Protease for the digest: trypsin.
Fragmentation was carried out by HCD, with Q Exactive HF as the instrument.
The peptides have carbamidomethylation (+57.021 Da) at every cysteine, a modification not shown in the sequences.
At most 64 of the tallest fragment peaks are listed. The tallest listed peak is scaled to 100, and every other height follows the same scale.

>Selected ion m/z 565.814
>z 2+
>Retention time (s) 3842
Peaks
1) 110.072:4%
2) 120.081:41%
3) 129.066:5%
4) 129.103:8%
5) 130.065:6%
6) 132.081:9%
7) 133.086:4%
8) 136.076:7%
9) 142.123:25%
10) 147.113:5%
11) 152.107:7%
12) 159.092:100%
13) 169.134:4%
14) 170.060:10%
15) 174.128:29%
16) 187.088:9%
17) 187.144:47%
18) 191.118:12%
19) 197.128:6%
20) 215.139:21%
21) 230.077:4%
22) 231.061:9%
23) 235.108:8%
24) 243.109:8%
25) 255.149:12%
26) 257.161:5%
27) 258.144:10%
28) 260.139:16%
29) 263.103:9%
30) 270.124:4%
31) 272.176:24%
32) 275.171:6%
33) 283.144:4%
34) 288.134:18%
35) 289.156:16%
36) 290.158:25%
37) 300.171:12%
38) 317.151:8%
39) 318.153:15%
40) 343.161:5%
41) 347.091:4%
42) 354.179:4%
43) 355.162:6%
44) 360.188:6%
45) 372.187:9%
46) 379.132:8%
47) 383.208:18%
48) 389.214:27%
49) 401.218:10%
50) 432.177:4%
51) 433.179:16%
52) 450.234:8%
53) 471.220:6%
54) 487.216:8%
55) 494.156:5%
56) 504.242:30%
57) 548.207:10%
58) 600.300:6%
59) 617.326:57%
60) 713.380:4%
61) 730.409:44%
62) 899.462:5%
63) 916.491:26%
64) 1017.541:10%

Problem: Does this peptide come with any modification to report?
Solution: No reportable modification.

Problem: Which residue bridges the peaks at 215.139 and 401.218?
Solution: Delta = 186.079; match: tryptophan (W) (residue mass 186.079).

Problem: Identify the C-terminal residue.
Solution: Lysine, i.e. K.

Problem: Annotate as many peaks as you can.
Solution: y1 = 147.113, y2 = 275.171, y3 = 389.214, y4 = 504.242, y5 = 617.326, y6 = 730.409, y7 = 916.491, y8 = 1017.541, b2 = 215.139, b3 = 401.218, y1-H2O = 129.103, y2-H2O = 257.161, y2-NH3 = 258.144, y3-NH3 = 372.187, y4-NH3 = 487.216, y5-NH3 = 600.300, y6-NH3 = 713.380, y7-NH3 = 899.462, y7-NH3 2+ = 450.234, b2-H2O = 197.128, b3-H2O = 383.208, a2 = 187.144, int DN = 230.077, int NQ = 243.109, int TW-CO = 260.139, int TW-H2O = 270.124, int WL-CO = 272.176, int TW = 288.134, int WL = 300.171, int LDN = 343.161, int LDNQ = 471.220, imm W = 159.092

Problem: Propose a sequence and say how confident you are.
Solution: ITWLLDNQK
Assignment confidence: 0.99
Other contenders: n/a

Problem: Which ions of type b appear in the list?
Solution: b2 and b3.

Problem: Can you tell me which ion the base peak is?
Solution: m/z 159.092 represents imm W, namely the immonium ion of tryptophan.

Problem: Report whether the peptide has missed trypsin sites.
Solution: Zero.

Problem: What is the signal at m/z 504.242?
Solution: The peak at m/z 504.242 is assigned to y4, which represents the last 4 residues (DNQK), charge 1+.